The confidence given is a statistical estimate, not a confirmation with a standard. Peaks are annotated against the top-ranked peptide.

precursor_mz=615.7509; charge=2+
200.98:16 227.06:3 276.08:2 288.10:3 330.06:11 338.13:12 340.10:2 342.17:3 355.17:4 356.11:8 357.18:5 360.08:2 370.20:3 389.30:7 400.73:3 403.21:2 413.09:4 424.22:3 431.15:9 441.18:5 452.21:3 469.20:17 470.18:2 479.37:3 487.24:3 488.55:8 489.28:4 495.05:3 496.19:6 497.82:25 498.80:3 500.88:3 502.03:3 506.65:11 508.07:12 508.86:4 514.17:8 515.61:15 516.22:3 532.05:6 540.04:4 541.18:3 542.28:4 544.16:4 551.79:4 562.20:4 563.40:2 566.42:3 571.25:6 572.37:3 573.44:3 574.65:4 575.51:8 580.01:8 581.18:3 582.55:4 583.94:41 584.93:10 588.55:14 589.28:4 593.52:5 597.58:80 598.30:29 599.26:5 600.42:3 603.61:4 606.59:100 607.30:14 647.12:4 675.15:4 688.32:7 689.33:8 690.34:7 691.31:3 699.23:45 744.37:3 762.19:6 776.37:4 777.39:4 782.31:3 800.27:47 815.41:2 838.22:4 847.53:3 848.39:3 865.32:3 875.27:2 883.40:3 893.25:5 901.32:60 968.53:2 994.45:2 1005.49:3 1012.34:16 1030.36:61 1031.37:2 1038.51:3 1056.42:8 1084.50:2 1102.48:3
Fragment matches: [(338.13, "y2"), (469.20, "y3"), (699.23, "y5"), (800.27, "y6"), (901.32, "y7"), (1030.36, "y8"), (515.61, "y8²⁺"), (200.98, "b2"), (330.06, "b3"), (431.15, "b4"), (647.12, "b6"), (762.19, "b7"), (893.25, "b8"), (1056.42, "b9"), (782.31, "y6-H2O"), (883.40, "y7-H2O"), (1012.34, "y8-H2O"), (506.65, "y8-H2O²⁺"), (413.09, "b4-H2O"), (514.17, "b5-H2O"), (875.27, "b8-H2O"), (403.21, "a4"), (606.59, "precursor-H2O²⁺"), (470.18, "y3 M+1"), (1031.37, "y8 M+1")]
Top candidate: AEETTDDMYR
Confidence: confident, 99%
PTMs: none | Calculated mass: 1229.4870 Da | Error: +0.2 ppm | Bond coverage: 8 of 9 | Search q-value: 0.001 | Order taken from the database: A1-E2

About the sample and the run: Enzyme: trypsin. Instrument: LTQ Orbitrap Velos (fragmentation by CID). Fragment m/z values are accurate only to about 0.5.